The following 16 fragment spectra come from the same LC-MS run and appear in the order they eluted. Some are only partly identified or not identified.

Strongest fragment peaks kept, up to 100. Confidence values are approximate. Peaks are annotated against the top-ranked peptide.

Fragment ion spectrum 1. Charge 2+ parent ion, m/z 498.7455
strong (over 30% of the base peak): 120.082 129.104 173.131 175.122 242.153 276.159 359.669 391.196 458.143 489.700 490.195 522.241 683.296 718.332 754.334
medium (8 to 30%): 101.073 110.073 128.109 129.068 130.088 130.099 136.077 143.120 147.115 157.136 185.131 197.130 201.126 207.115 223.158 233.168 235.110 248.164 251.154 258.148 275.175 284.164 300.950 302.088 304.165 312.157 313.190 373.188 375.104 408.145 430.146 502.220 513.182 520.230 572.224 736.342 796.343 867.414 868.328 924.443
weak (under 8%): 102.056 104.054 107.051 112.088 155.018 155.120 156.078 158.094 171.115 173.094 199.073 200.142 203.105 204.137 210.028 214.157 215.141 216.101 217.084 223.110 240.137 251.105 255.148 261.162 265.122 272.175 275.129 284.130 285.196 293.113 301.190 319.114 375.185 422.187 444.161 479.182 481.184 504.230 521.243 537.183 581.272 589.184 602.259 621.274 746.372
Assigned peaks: 147.115 y1+ | 276.159 y2+ | 520.230 y4+ | 683.296 y5+ | 754.334 y6+ | 867.414 y7+ | 924.443 y8+ | 129.068 b2+ | 242.153 b3+ | 313.190 b4+ | 129.104 y1-H2O+ | 130.088 y1-NH3+ | 258.148 y2-H2O+ | 502.220 y4-H2O+ | 101.073 a2+ | 214.157 a3+ | 285.196 a4+ | 408.145 int YED | 479.182 int AYED | 102.056 imm E | 136.077 imm Y
Peptide call: AGLAYEDEK as its M+1 isotope
Probability: 99%
Close rivals: n/a
Protein match: Cytidylate kinase (cmk, A0AB35G0M4); Residues whose order the peaks leave open: E6-D7

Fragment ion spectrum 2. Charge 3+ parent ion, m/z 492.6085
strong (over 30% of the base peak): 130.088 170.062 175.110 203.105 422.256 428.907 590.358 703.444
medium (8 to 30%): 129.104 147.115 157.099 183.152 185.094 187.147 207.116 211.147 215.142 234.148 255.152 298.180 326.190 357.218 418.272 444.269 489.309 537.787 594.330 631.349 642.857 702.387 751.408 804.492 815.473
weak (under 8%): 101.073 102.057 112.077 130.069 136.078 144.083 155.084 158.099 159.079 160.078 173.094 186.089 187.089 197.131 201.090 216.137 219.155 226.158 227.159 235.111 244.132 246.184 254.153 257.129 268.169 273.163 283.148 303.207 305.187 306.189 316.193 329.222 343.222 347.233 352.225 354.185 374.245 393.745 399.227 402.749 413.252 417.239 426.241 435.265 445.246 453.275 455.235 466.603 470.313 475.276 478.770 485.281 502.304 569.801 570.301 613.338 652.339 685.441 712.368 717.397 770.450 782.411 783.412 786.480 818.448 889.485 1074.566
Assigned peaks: 147.115 y1+ | 234.148 y2+ | 305.187 y3+ | 702.387 y15++ | 129.104 y1-H2O+ | 130.088 y1-NH3+ | 216.137 y2-H2O+
Peptide call: AALGGGGRGM[Oxidation]RVAASK as its M+1 isotope
Probability: 50%
Close rivals: n/a

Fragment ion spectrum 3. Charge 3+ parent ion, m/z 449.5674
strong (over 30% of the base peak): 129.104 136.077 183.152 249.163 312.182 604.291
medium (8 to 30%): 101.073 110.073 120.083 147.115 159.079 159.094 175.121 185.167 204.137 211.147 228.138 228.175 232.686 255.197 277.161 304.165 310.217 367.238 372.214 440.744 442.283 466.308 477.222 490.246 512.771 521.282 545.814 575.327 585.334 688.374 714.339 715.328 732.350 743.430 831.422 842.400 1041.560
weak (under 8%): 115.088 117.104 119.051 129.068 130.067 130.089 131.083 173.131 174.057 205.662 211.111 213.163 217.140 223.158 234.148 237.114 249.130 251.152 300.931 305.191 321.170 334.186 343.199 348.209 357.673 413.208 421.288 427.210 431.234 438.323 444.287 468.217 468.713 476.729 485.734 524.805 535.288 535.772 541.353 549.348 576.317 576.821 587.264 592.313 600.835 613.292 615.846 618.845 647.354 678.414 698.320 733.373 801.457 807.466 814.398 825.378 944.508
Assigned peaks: 175.121 y1+ | 312.182 y2+ | 427.210 y3+ | 613.292 y4+ | 714.339 y5+ | 357.673 y5++ | 842.400 y6+ | 485.734 y7++ | 277.161 b2+ | 825.378 y6-NH3+ | 476.729 y7-H2O++ | 477.222 y7-NH3++ | 249.163 a2+ | 101.073 imm Q | 110.073 imm H | 136.077 imm Y | 159.094 imm W
Peptide call: YLVQQTWDHR as its M+1 isotope
Probability: 95%
Close rivals: n/a
Residues whose order the peaks leave open: Y1-L2

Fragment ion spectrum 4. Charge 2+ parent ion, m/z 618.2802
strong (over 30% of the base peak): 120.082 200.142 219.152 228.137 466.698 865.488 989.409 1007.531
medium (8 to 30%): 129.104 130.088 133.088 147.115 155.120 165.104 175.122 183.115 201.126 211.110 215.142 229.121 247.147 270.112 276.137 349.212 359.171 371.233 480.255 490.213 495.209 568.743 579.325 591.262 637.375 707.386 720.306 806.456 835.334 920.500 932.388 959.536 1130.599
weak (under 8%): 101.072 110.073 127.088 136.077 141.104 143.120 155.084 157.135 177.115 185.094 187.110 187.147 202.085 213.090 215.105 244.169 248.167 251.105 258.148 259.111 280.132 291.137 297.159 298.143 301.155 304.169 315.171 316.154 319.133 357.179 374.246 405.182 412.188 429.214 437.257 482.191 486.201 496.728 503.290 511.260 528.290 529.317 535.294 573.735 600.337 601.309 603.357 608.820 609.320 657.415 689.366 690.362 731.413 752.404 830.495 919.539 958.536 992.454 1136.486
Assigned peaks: 175.122 y1+ | 359.171 y3+ | 490.213 y4+ | 591.262 y5+ | 720.306 y6+ | 835.334 y7+ | 932.388 y8+ | 466.698 y8++ | 989.409 y9+ | 495.209 y9++ | 1136.486 y10+ | 568.743 y10++ | 247.147 b2+ | 304.169 b3+ | 486.201 y9-H2O++ | 219.152 a2+ | 270.112 int GPD | 120.082 imm F
Peptide call: VFGPDETMSN[Ammonia-loss]R
Probability: 70%
Close rivals: n/a

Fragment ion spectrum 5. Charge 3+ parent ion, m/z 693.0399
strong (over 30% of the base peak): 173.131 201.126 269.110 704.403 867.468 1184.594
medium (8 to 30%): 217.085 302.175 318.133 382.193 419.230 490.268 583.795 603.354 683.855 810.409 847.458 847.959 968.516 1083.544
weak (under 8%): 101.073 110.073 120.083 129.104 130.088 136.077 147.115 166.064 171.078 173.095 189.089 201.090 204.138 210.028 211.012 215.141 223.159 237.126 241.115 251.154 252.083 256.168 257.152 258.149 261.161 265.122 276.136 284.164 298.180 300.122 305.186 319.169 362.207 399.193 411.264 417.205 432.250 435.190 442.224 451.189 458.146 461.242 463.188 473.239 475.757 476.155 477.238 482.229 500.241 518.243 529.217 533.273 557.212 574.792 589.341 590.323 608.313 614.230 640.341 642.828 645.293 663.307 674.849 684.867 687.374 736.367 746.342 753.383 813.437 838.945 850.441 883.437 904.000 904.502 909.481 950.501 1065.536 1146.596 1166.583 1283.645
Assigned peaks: 147.115 y1+ | 261.161 y2+ | 362.207 y3+ | 589.341 y6+ | 1146.596 y11+ | 1283.645 y12+ | 847.458 y16++ | 904.000 y17++ | 269.110 b2+ | 382.193 b3+ | 129.104 y1-H2O+ | 130.088 y1-NH3+ | 173.095 y3-NH3++ | 838.945 y16-NH3++ | 461.242 b4-H2O+ | 241.115 a2+ | 101.073 imm Q | 110.073 imm H | 847.959 y16++ 13C | 904.502 y17++ 13C
Peptide call: MHIPTVIHEQNSVAGVTNK as its M+2 isotope
Probability: 85%
Close rivals: n/a
Residues whose order the peaks leave open: M1-H2, P4-I7, E9-V13, A14-V16

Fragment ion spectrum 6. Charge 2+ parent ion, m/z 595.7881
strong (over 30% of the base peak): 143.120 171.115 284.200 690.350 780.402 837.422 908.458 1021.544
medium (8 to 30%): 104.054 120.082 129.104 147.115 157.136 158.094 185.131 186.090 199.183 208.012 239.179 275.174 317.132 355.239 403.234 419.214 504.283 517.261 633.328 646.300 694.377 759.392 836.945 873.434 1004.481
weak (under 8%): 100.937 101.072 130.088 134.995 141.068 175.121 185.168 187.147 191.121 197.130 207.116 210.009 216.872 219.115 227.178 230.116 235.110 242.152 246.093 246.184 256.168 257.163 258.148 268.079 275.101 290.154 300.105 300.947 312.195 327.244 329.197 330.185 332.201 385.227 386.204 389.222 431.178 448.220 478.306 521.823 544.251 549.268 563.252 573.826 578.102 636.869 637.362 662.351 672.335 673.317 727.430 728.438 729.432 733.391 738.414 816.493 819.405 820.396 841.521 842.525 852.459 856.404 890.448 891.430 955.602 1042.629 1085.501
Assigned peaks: 175.121 y1+ | 329.197 y3+ | 517.261 y5+ | 646.300 y6+ | 759.392 y7+ | 873.434 y8+ | 1004.481 y9+ | 186.090 b2+ | 317.132 b3+ | 431.178 b4+ | 856.404 y8-NH3+ | 300.105 b3-NH3+ | 158.094 a2+ | 104.054 imm M
Peptide call: NAMNIEGMGPR as its M+1 isotope
Probability: 90%
Close rivals: n/a
Protein match: DNA ligase (ligA, A0AB35G0Y7); Residues whose order the peaks leave open: N1-A2, G7-M8, G9-P10

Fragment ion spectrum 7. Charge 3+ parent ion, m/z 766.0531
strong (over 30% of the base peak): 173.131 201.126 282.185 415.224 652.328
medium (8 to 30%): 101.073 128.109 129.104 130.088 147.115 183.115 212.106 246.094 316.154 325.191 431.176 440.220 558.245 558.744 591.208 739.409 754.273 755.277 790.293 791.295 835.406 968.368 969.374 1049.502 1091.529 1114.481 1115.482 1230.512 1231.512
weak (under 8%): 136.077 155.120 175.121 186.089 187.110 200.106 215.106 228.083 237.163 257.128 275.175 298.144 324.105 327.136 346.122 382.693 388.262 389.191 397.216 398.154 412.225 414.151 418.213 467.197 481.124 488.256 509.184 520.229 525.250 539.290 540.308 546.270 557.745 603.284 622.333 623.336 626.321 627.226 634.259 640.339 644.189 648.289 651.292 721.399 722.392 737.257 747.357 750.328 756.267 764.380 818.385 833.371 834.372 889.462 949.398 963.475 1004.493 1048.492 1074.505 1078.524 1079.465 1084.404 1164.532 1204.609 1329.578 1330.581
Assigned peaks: 147.115 y1+ | 275.175 y2+ | 388.262 y3+ | 889.462 y7+ | 1004.493 y8+ | 651.292 b5+ | 764.380 b6+ | 382.693 b6++ | 835.406 b7+ | 418.213 b7++ | 963.475 b8+ | 1091.529 b9+ | 546.270 b9++ | 1204.609 b10+ | 129.104 y1-H2O+ | 130.088 y1-NH3+ | 634.259 b5-NH3+ | 747.357 b6-NH3+ | 818.385 b7-NH3+ | 1074.505 b9-NH3+ | 101.073 a1+
Peptide call: QHQEQLAQQLSDQQNMLQK as its M+1 isotope
Probability: 85%
Close rivals: n/a
Protein match: AAA family ATPase (KII88_00785, A0AB35FWG1); Residues whose order the peaks leave open: Q1-Q5, Q13-M16

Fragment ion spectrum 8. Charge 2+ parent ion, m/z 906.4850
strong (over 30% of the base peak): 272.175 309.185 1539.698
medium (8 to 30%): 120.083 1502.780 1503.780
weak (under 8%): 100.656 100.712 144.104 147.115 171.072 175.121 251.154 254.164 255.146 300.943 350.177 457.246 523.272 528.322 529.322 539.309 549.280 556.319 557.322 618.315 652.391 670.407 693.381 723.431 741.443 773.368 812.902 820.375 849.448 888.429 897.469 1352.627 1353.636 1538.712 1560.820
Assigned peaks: none
Peptide call: not identified

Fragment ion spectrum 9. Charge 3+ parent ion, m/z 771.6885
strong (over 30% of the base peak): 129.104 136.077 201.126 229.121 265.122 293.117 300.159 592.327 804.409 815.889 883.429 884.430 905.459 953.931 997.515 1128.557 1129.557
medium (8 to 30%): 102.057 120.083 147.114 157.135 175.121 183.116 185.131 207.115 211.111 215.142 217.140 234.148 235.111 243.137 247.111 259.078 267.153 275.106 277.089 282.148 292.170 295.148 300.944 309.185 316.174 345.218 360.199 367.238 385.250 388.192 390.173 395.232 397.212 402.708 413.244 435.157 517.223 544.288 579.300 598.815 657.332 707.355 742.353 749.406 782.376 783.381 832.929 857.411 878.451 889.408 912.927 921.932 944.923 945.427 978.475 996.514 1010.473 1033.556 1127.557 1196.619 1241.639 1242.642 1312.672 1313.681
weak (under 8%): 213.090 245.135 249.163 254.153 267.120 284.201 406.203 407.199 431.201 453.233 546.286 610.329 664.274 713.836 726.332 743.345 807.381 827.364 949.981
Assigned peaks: 175.121 y1+ | 592.327 y5+ | 707.355 y6+ | 804.409 y7+ | 402.708 y7++ | 905.459 y8+ | 453.233 y8++ | 1033.556 y9+ | 1196.619 y10+ | 598.815 y10++ | 713.836 y12++ | 742.353 y13++ | 815.889 y14++ | 889.408 y15++ | 953.931 y16++ | 1010.473 y17++ | 293.117 b2+ | 406.203 b3+ | 807.381 y14-NH3++ | 857.411 y15-CH4SO++ | 921.932 y16-CH4SO++ | 944.923 y16-H2O++ | 978.475 y17-CH4SO++ | 275.106 b2-H2O+ | 388.192 b3-H2O+ | 664.274 b5-H2O+ | 102.057 a1+ | 265.122 a2+ | 390.173 int IEM[Oxidation] | 407.199 int DYK | 435.157 int FGDD | 120.083 imm F | 136.077 imm Y | 945.427 y16-H2O++ 13C
Peptide call: EYIEM[Oxidation]FGDDYKTPDGFNVR as its M+1 isotope
Probability: 99%
Close rivals: n/a
Residues whose order the peaks leave open: E1-Y2, G15-V18

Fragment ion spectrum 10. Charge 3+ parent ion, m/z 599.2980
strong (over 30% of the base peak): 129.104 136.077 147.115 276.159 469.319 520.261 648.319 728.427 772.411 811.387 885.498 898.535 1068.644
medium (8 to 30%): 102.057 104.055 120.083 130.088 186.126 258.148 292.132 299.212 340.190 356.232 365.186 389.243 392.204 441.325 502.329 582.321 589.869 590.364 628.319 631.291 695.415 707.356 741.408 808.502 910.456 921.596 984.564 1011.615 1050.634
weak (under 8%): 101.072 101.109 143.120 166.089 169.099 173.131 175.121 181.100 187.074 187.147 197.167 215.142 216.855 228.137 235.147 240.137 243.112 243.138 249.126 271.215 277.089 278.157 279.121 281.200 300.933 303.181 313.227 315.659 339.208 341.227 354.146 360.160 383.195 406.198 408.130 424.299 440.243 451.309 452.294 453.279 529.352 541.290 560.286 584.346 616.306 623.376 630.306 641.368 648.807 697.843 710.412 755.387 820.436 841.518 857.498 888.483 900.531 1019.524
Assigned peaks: 175.121 y1+ | 303.181 y3+ | 440.243 y4+ | 541.290 y5+ | 628.319 y6+ | 741.408 y7+ | 888.483 y8+ | 1019.524 y9+ | 697.843 y12++ | 187.074 b2+ | 383.195 b4-H2O+ | 102.057 a1+ | 104.055 imm M | 120.083 imm F
Peptide call: EGLTVM[Oxidation]EMFISTHGAR as its M+1 isotope
Probability: 80%
Close rivals: EGLTVMEM[Oxidation]FISTHGAR as its M+1 isotope, probability 5%

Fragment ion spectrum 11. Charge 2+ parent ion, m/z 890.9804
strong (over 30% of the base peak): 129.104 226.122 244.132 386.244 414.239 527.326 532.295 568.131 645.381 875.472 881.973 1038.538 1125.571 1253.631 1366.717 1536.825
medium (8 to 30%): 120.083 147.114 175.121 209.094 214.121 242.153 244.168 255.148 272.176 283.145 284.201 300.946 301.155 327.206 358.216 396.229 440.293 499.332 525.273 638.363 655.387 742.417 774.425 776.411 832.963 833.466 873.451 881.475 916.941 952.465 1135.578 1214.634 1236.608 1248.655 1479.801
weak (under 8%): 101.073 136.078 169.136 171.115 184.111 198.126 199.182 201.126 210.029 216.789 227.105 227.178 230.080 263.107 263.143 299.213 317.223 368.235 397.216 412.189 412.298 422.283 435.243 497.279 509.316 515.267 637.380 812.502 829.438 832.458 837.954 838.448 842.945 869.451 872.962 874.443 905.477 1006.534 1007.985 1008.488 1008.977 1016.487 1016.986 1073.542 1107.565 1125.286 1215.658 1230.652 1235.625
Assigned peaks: 175.121 y1+ | 272.176 y2+ | 435.243 y3+ | 532.295 y4+ | 645.381 y5+ | 774.425 y6+ | 875.472 y7+ | 1038.538 y8+ | 1125.571 y9+ | 1253.631 y10+ | 1366.717 y11+ | 1479.801 y12+ | 1536.825 y13+ | 832.963 y14++ | 244.132 b2+ | 301.155 b3+ | 414.239 b4+ | 527.326 b5+ | 655.387 b6+ | 742.417 b7+ | 905.477 b8+ | 1006.534 b9+ | 1135.578 b10+ | 1248.655 b11+ | 255.148 y2-NH3+ | 515.267 y4-NH3+ | 1107.565 y9-H2O+ | 1235.625 y10-H2O+ | 1236.608 y10-NH3+ | 226.122 b2-H2O+ | 227.105 b2-NH3+ | 283.145 b3-H2O+ | 396.229 b4-H2O+ | 397.216 b4-NH3+ | 509.316 b5-H2O+ | 637.380 b6-H2O+ | 638.363 b6-NH3+ | 1230.652 b11-H2O+ | 386.244 a4+ | 499.332 a5+ | 881.475 p-H2O++ | 881.973 p-NH3++ | 171.115 int GL | 199.182 int LL-CO | 227.178 int LL | 242.153 int LQ | 284.201 int GLL | 299.213 int KGL | 412.298 int KGLL | 101.073 imm Q | 136.078 imm Y | 833.466 y14++ 13C
Peptide call: DKGLLQSYTELPYPR as its M+1 isotope
Probability: 99%
Close rivals: n/a
Protein match: Asparagine--tRNA ligase (asnS, A0AB35G0Q0); Residues whose order the peaks leave open: none

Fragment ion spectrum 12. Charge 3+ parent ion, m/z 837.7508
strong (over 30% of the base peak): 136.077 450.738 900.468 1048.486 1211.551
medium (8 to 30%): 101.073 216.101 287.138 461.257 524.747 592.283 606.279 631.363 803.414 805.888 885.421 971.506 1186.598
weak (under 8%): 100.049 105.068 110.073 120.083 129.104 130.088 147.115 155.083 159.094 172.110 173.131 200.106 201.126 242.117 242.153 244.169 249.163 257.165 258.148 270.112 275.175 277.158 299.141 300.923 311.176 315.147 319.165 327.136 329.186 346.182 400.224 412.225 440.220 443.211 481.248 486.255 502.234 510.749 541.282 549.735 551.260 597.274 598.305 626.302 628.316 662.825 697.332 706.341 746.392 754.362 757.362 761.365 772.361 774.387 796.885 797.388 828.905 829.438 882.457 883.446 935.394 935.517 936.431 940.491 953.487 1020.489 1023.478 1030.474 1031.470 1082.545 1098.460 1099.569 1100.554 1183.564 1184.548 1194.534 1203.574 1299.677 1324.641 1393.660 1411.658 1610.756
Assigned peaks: 147.115 y1+ | 275.175 y2+ | 461.257 y3+ | 631.363 y5+ | 746.392 y6+ | 803.414 y7+ | 900.468 y8+ | 450.738 y8++ | 971.506 y9+ | 486.255 y9++ | 1099.569 y10+ | 1186.598 y11+ | 1299.677 y12+ | 481.248 b4+ | 628.316 b5+ | 757.362 b6+ | 885.421 b7+ | 443.211 b7++ | 1048.486 b8+ | 524.747 b8++ | 1211.551 b9+ | 606.279 b9++ | 1324.641 b10+ | 662.825 b10++ | 1411.658 b11+ | 706.341 b11++ | 1610.756 b13+ | 805.888 b13++ | 129.104 y1-H2O+ | 130.088 y1-NH3+ | 257.165 y2-H2O+ | 258.148 y2-NH3+ | 882.457 y8-H2O+ | 883.446 y8-NH3+ | 953.487 y9-H2O+ | 1082.545 y10-NH3+ | 541.282 y10-H2O++ | 1030.474 b8-H2O+ | 1194.534 b9-NH3+ | 597.274 b9-H2O++ | 1393.660 b11-H2O+ | 697.332 b11-H2O++ | 761.365 b12-H2O++ | 796.885 b13-H2O++ | 1020.489 a8+ | 1183.564 a9+ | 155.083 int PG | 172.110 int QA-CO | 173.131 int LS-CO | 200.106 int QA | 201.126 int LS | 216.101 int SQ | 249.163 int YL-CO | 270.112 int PGD | 277.158 int YL | 287.138 int SQA | 299.141 int YY-CO | 311.176 int LSQ-H2O | 315.147 int WQ | 327.136 int YY | 329.186 int LSQ | 400.224 int LSQA | 440.220 int YYL | 626.302 int PGDGLW | 101.073 imm Q | 110.073 imm H | 120.083 imm F | 136.077 imm Y | 159.094 imm W | 797.388 b13-H2O++ 13C | 1031.470 b8-H2O+ 13C
Peptide call: ITEHFEQYYLSQAPGDGLWQK as its M+1 isotope
Probability: 99%
Close rivals: n/a
Protein match: HD domain-containing protein (KII88_07120, A0AB35G0I7); Residues whose order the peaks leave open: I1-H4, G17-L18

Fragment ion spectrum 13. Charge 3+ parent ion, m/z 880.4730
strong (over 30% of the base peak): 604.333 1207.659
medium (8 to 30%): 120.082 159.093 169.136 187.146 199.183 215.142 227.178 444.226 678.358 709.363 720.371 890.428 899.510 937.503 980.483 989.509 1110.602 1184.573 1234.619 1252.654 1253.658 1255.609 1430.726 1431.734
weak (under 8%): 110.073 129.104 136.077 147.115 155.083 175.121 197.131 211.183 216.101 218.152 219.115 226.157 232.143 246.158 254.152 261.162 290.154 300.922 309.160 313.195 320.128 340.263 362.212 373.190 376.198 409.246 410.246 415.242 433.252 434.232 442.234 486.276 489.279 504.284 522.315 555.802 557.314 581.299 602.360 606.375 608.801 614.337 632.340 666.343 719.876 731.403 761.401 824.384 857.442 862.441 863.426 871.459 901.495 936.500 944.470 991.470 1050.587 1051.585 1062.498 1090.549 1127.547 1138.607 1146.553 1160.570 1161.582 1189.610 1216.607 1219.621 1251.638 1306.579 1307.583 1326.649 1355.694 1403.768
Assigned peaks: 175.121 y1+ | 232.143 y2+ | 376.198 y4+ | 489.279 y5+ | 602.360 y6+ | 731.403 y7+ | 899.510 y9+ | 1110.602 y11+ | 555.802 y11++ | 1207.659 y12+ | 604.333 y12++ | 1403.768 y14+ | 320.128 b3+ | 890.428 b8+ | 989.509 b9+ | 1090.549 b10+ | 1234.619 b12+ | 666.343 b13++ | 1430.726 b14+ | 1189.610 y12-H2O+ | 1160.570 b11-NH3+ | 1216.607 b12-H2O+ | 608.801 b12-H2O++ | 862.441 a8+ | 254.152 int GPV | 309.160 int PPN | 1161.582 b11-NH3+ 13C | 1431.734 b14+ 13C
Peptide call: TSMDKLDVVTSGPVPPNPAELLGSGR as its M+2 isotope
Probability: 99%
Close rivals: n/a
Protein match: Tyrosine-protein kinase CpsD (KIJ12_08760, A0A9Q3SZW0); Residues whose order the peaks leave open: T1-M3, D4-V8, S11-G12, P16-N17, P18-A19, G23-S24

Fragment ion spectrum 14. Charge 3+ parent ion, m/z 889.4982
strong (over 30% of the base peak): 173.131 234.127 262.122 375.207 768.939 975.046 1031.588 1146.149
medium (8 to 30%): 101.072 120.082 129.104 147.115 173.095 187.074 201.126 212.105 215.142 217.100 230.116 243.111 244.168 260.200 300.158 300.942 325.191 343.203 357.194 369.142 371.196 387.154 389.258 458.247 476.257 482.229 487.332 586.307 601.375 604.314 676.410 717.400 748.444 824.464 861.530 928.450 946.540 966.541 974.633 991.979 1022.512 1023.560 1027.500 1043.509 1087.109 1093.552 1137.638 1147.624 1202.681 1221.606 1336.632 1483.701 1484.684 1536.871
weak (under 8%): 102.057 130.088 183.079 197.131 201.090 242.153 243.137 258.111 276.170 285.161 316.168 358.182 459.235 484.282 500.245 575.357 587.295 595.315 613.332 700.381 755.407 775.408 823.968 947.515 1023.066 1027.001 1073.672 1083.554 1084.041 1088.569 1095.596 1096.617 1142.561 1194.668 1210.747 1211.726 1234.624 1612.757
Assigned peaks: 147.115 y1+ | 260.200 y2+ | 487.332 y5+ | 244.168 y5++ | 601.375 y6+ | 748.444 y7+ | 861.530 y8+ | 1210.747 y11+ | 1536.871 y14+ | 768.939 y14++ | 946.540 y17++ | 975.046 y18++ | 1031.588 y19++ | 1146.149 y21++ | 1202.681 y22++ | 262.122 b2+ | 375.207 b3+ | 476.257 b4+ | 604.314 b5+ | 717.400 b6+ | 129.104 y1-H2O+ | 130.088 y1-NH3+ | 823.968 y15-H2O++ | 824.464 y15-NH3++ | 966.541 y18-NH3++ | 1023.066 y19-NH3++ | 1087.109 y20-NH3++ | 1137.638 y21-NH3++ | 357.194 b3-H2O+ | 358.182 b3-NH3+ | 458.247 b4-H2O+ | 586.307 b5-H2O+ | 587.295 b5-NH3+ | 700.381 b6-NH3+ | 234.127 a2+ | 197.131 int IT-H2O | 212.105 int PN | 215.142 int IT | 230.116 int TQ | 242.153 int QL | 243.111 int NQ | 285.161 int GLN | 325.191 int ITQ-H2O | 343.203 int ITQ | 101.072 imm Q | 120.082 imm F | 1023.560 y19-NH3++ 13C
Peptide call: NFITQLGLNQPNDHVILFNGGLIK as its M+1 isotope
Probability: 99%
Close rivals: n/a
Protein match: HAD family phosphatase (KII88_00405, A0AB35FWC4); Residues whose order the peaks leave open: N1-F2, L8-Q10, P11-D13, H14-I16, G20-L22

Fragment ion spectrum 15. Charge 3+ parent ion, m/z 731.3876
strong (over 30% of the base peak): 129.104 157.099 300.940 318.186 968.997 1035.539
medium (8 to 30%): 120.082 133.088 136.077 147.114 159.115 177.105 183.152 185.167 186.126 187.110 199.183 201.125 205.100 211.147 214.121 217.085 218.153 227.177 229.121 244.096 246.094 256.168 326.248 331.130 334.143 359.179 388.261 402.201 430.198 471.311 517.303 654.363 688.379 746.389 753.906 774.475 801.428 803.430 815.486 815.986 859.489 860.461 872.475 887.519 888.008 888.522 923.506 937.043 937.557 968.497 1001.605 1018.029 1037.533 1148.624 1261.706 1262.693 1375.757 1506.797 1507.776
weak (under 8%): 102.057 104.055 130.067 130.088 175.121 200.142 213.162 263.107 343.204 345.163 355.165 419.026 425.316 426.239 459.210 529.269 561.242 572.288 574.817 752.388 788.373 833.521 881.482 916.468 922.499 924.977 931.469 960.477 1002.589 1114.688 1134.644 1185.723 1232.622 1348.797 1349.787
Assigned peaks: 147.114 y1+ | 218.153 y2+ | 388.261 y4+ | 517.303 y5+ | 654.363 y6+ | 801.428 y7+ | 872.475 y8+ | 1035.539 y9+ | 1148.624 y10+ | 574.817 y10++ | 1261.706 y11+ | 1375.757 y12+ | 688.379 y12++ | 1506.797 y13+ | 753.906 y13++ | 803.430 y14++ | 860.461 y15++ | 924.977 y16++ | 968.497 y17++ | 1018.029 y18++ | 157.099 b2+ | 256.168 b3+ | 343.204 b4+ | 130.088 y1-NH3+ | 200.142 y2-H2O+ | 201.125 y2-NH3+ | 916.468 y16-NH3++ | 129.104 a2+ | 159.115 int VS-CO | 186.126 int NV-CO | 187.110 int VS | 199.183 int LL-CO | 214.121 int NV | 217.085 int SE | 227.177 int LL | 244.096 int EN | 246.094 int MN | 331.130 int SEN | 345.163 int NVM | 359.179 int MNL | 430.198 int VSEN | 459.210 int NVMN | 102.057 imm E | 104.055 imm M | 120.082 imm F | 136.077 imm Y | 968.997 y17++ 13C
Peptide call: GVVSENVMNLLYAFHEGIAK as its M+1 isotope
Probability: 99%
Close rivals: n/a
Protein match: Metaphase chromosome protein 1 (KII88_01585, A0AB35FXE0); Residues whose order the peaks leave open: G1-V2, G17-I18

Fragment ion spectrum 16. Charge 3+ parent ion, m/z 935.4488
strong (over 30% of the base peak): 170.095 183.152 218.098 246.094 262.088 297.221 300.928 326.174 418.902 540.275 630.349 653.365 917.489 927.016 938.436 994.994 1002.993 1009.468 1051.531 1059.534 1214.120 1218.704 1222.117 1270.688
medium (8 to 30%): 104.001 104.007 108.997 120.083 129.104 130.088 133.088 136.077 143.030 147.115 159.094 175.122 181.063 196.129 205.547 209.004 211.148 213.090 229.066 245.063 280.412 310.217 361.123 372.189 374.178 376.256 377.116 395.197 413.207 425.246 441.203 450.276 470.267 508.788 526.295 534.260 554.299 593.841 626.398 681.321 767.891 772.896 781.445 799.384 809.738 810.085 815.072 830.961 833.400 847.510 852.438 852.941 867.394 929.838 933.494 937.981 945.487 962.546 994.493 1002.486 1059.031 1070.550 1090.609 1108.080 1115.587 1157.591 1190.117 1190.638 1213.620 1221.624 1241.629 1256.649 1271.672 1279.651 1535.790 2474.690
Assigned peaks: 175.122 y1+ | 933.494 y9+ | 1070.550 y10+ | 1256.649 y11+ | 852.438 y15++ | 945.487 y16++ | 1002.993 y17++ | 1059.534 y18++ | 1222.117 y21++ | 246.094 b2+ | 361.123 b3+ | 799.384 b7+ | 1190.117 y21-CH4SO++ | 229.066 b2-NH3+ | 218.098 a2+ | 136.077 imm Y | 159.094 imm W | 852.941 y15++ 13C
Peptide call: NMDPDLIN[Deamidated]WGNYIWHGVVGAEM[Oxidation]VR as its M+1 isotope
Probability: 80%
Close rivals: NMDPDLINWGNYIWHGVVGAEM[Oxidation]VR as its M+2 isotope, probability 5%
Protein match: bis(5'-nucleosyl)-tetraphosphatase (symmetrical) (yqeK, A0AB35FY32)

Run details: Conditions of this sample: material: bacterial cells; medium: meat simulation medium; time: exponential growth phase. The protease used was trypsin. These are HCD spectra acquired on Q Exactive HF-X.